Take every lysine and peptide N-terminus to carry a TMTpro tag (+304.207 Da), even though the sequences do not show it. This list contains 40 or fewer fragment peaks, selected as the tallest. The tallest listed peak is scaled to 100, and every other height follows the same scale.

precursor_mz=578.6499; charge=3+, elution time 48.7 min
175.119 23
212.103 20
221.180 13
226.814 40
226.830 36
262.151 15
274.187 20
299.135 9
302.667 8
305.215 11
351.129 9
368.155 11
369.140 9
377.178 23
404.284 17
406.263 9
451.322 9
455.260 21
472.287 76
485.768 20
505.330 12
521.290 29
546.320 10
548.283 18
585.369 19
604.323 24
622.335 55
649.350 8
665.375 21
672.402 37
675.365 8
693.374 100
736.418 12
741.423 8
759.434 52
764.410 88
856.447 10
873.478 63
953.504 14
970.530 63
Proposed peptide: TDTAAPNSSLPTVR, confident, 99%
Modified residues: only the fixed ones; Formula: C67[13C]7H125N19[15N]2O26; Monoisotopic mass: 1732.9280 Da; Error: -0.1 ppm; Explained intensity: 77%; Bond coverage: 12 of 13; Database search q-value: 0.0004; From protein: Thiamine ABC transporter (thiB, Q6MQ87); Residues: 23-36; Organism: Bdellovibrio bacteriovorus
Interpreted peaks: y1 (175.119) | int(PN) (212.103) | y2 (274.187) | int(PNS) (299.135) | whole tag (305.215) | b1 (406.263) | y4-NH3 (455.260) | y4 (472.287) | y9++ (485.768) | b2 (521.290) | y5 (585.369) | b3-H2O (604.323) | b3 (622.335) | a4 (665.375) | y6 (672.402) | b4-H2O (675.365) | b4 (693.374) | a5 (736.418) | y7-H2O (741.423) | y7 (759.434) | b5 (764.410) | y8-NH3 (856.447) | y8 (873.478) | y9-NH3 (953.504) | y9 (970.530)

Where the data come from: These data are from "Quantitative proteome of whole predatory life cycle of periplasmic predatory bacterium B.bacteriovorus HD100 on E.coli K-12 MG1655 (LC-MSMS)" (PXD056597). The sample derives from Bdellovibrio bacteriovorus HD100. Sample conditions: strain: HD100 and K-12 MG1655; material: cell pellet; genotype: wild type; medium: Ca/HEPES buffer. The protease here was trypsin. The measurements were made on Orbitrap Fusion Lumos.